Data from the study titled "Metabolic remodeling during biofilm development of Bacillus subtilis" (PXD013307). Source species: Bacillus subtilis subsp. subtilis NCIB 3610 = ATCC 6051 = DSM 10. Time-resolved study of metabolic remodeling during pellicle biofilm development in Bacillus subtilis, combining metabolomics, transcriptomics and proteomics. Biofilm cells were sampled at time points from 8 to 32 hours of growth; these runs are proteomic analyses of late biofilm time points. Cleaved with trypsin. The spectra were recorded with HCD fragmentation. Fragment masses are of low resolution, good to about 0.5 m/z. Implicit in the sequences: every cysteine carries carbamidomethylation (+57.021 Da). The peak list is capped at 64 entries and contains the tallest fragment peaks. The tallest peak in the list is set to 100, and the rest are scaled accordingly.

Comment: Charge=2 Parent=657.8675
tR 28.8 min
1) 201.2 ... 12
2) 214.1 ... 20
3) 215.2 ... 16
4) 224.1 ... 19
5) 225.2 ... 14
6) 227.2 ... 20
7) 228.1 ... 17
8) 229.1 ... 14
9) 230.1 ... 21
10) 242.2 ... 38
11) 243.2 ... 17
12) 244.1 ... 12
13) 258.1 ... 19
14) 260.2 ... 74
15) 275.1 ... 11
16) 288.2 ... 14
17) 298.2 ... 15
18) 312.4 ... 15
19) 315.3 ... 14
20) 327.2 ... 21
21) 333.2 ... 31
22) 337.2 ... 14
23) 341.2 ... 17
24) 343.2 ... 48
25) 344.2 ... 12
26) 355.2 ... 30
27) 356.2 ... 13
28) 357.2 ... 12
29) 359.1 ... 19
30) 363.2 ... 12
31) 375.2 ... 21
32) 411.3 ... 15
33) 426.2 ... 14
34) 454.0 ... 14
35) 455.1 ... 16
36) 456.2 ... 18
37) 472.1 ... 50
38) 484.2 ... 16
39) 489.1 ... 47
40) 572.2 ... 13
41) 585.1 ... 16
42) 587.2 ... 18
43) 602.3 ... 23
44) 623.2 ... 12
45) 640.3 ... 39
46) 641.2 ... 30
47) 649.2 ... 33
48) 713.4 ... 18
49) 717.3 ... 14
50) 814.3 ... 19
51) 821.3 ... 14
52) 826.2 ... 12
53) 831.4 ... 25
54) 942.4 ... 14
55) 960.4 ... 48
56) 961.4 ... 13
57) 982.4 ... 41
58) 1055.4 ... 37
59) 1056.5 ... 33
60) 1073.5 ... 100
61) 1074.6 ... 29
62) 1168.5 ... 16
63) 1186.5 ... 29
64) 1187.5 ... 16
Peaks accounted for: 260.2 y2 +LK; 375.2 y3 +D; 489.1 y4 +N; 602.3 y5 +I; 717.3 y6 +D; 359.1 y6++; 831.4 y7 +N; 960.4 y8 +E; 1073.5 y9 +I; 1186.5 y10 +I; 242.2 b2 +KI; 355.2 b3 +I; 484.2 b4 +E; 713.4 b6 +ND; 1055.4 b9 +IND; 1168.5 b10 +L; 942.4 y8-H2O; 224.1 b2-H2O; 337.2 b3-H2O; 214.1 a2; 327.2 a3; 456.2 a4; 649.2 parent-H2O++; 961.4 y8 M+1; 1074.6 y9 M+1; 1187.5 y10 M+1
Shortlist:
  KIIENDINDLK (99%)
Modified residues: none
Calculated mass: 1313.7191 Da
Matched intensity: 51%
Species: Bacillus subtilis
Residues the ladder does not order: none